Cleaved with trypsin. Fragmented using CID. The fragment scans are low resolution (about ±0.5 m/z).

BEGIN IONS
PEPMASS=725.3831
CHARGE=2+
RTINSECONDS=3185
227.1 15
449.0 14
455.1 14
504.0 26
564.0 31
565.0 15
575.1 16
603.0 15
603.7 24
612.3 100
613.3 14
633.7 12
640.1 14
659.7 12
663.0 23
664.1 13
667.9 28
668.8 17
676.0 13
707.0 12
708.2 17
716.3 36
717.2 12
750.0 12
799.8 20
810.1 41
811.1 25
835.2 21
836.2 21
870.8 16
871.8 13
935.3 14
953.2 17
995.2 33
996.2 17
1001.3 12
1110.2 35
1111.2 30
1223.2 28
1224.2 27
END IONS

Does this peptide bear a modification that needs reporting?
None to report.

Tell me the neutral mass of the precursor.
The expression (m/z − 1.00728) × 2 evaluates to 1448.752 Da.

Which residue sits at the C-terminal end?
K = lysine.

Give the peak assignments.
449.0 -> y5, 564.0 -> y6, 663.0 -> y7, 810.1 -> y8, 995.2 -> y10, 1110.2 -> y11, 612.3 -> y12^2, 455.1 -> b4, 640.1 -> b6, 1001.3 -> b9, 659.7 -> y13-18^2, 716.3 -> precursor-18^2, 565.0 -> y6+i, 811.1 -> y8+i, 996.2 -> y10+i, 1111.2 -> y11+i

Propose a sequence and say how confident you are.
LLIDGQFVDSASGK - firm, 99%